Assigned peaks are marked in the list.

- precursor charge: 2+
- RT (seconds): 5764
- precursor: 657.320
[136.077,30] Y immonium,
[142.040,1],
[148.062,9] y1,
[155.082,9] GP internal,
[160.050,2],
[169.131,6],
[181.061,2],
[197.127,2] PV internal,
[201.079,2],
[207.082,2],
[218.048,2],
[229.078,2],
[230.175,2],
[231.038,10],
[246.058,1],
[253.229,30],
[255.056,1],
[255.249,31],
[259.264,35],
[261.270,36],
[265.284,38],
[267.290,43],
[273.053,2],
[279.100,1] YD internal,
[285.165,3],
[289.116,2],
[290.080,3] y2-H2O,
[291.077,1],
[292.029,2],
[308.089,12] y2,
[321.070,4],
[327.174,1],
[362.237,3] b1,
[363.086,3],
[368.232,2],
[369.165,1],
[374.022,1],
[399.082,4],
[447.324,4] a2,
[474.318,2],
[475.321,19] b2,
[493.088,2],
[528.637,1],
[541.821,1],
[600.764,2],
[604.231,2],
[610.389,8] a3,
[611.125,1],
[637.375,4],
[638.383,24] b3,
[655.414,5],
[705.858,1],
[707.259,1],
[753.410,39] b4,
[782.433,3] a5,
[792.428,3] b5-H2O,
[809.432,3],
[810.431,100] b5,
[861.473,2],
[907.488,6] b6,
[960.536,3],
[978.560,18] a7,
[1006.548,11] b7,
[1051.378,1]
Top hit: (+304.21)-GLYDGPVC(+57.02)E
Probability: 99%
Other possibilities: nothing close
PTMs: a TMTpro tag on the N-terminus and carbamidomethylation on C8; Chemical formula: C51[13C]7H89N11[15N]2O19S; Monoisotopic mass: 1312.6294 Da; Intensity explained: 50%; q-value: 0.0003; Protein's organism: Cricetulus griseus; Neutral mass: 1312.625 Da; Peptide ends: one end was not made by the enzyme; Residues the ladder does not order: none

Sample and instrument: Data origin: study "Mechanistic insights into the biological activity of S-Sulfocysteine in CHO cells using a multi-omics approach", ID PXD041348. Sample species: Cricetulus griseus. The sample: run type: fraction series; strain: CHO-K1 GS; material: cells; extract: tryptic peptides, high pH reversed-phase fraction; fraction: fraction 1. The proteins were cleaved with trypsin. What were the spectra measured on? timsTOF Pro.